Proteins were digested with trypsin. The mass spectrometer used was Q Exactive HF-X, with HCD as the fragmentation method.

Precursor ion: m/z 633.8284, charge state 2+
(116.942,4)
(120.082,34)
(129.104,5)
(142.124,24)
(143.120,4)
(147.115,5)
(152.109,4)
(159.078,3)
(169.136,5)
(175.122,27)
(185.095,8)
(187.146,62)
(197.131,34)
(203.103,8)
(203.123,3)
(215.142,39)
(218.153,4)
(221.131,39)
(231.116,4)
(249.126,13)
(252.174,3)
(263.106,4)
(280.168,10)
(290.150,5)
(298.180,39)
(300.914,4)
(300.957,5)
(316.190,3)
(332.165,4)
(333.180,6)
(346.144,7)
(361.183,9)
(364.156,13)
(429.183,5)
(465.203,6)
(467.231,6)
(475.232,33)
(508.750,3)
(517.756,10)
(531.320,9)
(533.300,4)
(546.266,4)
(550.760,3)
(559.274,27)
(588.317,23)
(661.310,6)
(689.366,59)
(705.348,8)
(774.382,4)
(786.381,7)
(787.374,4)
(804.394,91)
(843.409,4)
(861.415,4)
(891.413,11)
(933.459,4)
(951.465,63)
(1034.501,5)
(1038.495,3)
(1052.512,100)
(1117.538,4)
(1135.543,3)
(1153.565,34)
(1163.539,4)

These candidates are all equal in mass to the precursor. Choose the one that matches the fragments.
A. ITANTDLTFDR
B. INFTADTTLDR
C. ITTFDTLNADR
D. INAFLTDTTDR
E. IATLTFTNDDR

C, namely ITTFDTLNADR.

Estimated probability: 0.99
Explained peaks:
ion	m/z
y1	175.12
y2	290.15
y3	361.18
y4	475.23
y5	588.32
y6	689.37
y7	804.39
y8	951.47
y9	1052.51
y10	1153.57
b2	215.14
b3	316.19
y7-H2O	786.38
y7-NH3	787.37
y8-H2O	933.46
y8-H2O²⁺	467.23
y9-H2O	1034.50
y9-H2O²⁺	517.76
y10-H2O	1135.54
b2-H2O	197.13
b3-H2O	298.18
a2	187.15
internal TT-H2O	185.10
internal TT	203.10
internal TF-CO	221.13
internal TF-H2O	231.12
internal TF	249.13
internal FD	263.11
internal TFD-H2O	346.14
internal TFD	364.16
internal TTFD	465.20
F immonium	120.08